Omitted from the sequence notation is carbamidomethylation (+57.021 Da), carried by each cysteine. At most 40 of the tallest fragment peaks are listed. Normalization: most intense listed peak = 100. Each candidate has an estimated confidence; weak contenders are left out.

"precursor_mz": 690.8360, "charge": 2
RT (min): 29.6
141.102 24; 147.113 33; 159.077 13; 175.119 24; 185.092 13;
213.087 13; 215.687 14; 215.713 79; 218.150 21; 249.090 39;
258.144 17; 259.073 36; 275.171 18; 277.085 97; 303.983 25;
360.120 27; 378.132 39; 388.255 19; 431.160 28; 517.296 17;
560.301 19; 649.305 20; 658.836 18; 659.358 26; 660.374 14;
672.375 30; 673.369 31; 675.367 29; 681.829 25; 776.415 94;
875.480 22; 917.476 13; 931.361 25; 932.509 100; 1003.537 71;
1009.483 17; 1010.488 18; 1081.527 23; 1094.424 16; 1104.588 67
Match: M(+15.99)ETAGVTSAEIQK 0.99
Chemical formula: C56H97N15O23S
Calculated mass: 1379.6602 Da
Precursor error: -2.0 ppm
Intensity explained: 64%
Cleavages seen: 10 of 12
Protein's organism: Bos taurus
Peak identities: 147.11 [y1] | 159.08 [SA internal] | 213.09 [b2-CH4SO] | 249.09 [a2] | 258.14 [y2-NH3] | 259.07 [b2-H2O] | 275.17 [y2] | 277.09 [b2] | 360.12 [b3-H2O] | 378.13 [b3] | 388.26 [y3] | 431.16 [b4-H2O] | 517.30 [y4] | 658.84 [prec-CH4SO++] | 675.37 [y6] | 681.83 [prec-H2O++] | 776.42 [y7] | 875.48 [y8] | 932.51 [y9] | 1003.54 [y10] | 1104.59 [y11]

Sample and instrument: Species: Bos taurus. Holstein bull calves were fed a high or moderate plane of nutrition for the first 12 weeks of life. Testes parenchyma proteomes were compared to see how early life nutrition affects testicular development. Experimental condition: material: testes parenchyma. Enzyme: trypsin. Which instrument and fragmentation? Q Exactive and HCD.